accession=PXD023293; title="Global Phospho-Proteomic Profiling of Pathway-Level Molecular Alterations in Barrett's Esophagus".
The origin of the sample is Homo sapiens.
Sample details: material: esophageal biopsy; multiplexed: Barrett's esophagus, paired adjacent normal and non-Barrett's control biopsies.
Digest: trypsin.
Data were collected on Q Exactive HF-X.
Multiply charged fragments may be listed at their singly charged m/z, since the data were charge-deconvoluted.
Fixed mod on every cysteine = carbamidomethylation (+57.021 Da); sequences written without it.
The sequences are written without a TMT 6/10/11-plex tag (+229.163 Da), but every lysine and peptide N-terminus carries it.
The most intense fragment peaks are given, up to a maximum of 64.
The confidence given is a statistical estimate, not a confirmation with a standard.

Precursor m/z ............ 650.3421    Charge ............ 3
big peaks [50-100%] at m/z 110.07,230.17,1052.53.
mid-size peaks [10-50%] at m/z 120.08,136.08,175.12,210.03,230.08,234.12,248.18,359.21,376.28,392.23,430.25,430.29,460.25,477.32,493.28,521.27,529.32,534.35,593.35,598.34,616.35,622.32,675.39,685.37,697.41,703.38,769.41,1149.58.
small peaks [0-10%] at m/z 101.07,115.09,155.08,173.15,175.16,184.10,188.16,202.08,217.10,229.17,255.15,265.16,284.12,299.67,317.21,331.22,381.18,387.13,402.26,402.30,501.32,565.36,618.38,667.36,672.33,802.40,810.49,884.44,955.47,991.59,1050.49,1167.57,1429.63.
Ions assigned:
175.12	y1+ +R
769.41	y6+
884.44	y7+ +D
955.47	y8+ +A
1052.53	y9+ +P
1149.58	y10+ +P
359.21	b1+ +E
430.25	b2+ +A
529.32	b3+ +V
616.35	b4+ +S
703.38	b5+ +S
598.34	b4-H2O+
685.37	b5-H2O+
331.22	a1+
402.26	a2+
501.32	a3+
675.39	a5+
284.12	int. PAD
381.18	int. PPAD
110.07	immonium H
230.17	cleaved tag
Call: EAVSSPPPADLCHALR [almost certain]
Chemical formula: C81[13C]4H138N23[15N]O26S
Mass error: +0.3 ppm
Matched intensity: 54%
Bonds covered: 11 of 15
Protein's organism: Homo sapiens
Neutral mass: 1948.004 Da
Cleavage: one end was not made by the enzyme
Residues the ladder does not order: L11-L15